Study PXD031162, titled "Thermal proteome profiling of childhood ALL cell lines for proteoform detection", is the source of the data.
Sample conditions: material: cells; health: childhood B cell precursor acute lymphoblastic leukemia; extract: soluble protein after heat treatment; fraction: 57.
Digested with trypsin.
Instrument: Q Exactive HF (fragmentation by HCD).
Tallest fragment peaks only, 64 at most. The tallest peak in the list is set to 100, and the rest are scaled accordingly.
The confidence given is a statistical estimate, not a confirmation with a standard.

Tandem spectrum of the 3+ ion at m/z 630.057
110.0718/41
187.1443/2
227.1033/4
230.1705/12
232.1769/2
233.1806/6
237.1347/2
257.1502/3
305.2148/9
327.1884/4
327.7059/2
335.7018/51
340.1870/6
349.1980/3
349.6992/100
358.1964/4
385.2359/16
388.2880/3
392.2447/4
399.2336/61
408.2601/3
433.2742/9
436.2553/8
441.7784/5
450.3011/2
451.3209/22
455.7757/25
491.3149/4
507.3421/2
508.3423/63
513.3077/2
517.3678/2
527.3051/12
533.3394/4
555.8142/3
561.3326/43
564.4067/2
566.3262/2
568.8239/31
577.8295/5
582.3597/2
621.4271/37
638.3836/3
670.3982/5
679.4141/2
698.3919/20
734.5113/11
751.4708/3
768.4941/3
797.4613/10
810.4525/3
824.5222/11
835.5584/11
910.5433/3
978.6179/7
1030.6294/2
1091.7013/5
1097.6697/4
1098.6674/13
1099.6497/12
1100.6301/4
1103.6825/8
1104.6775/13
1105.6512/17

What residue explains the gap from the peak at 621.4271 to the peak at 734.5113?
Spacing 113.0842 -> leucine or isoleucine (L/I), residue mass 113.0841.

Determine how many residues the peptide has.
It has 11 residues.

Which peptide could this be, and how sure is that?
{"[+304.2071]-QQHVIE[+14.0157]TLIGK[+304.2071]": "90%"}

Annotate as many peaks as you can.
110.07 imm. H, 237.13 int. HV, 257.15 int. IE[+14.0157], 305.21 intact tag, 340.19 int. IE[+14.0157]T-H2O, 349.70 b3^2, 358.20 int. IE[+14.0157]T, 399.23 b4^2, 433.27 b1, 451.32 y1, 455.78 b5^2, 491.31 y2-NH3, 508.34 y2, 527.31 b6^2, 533.34 a2, 561.33 b2, 568.82 b7-H2O^2, 577.83 b7^2, 621.43 y3, 670.40 a3, 698.39 b3, 734.51 y4, 797.46 b4, 835.56 y5, 910.54 b5, 978.62 y6, 1091.70 y7

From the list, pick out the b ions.
b1, b2, b3, b4, b5, b6 and b7.

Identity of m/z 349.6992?
That's b3^2 at m/z 349.6992, in other words the first 3 residues (QQH), charge 2+.

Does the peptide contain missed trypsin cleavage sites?
No site was missed.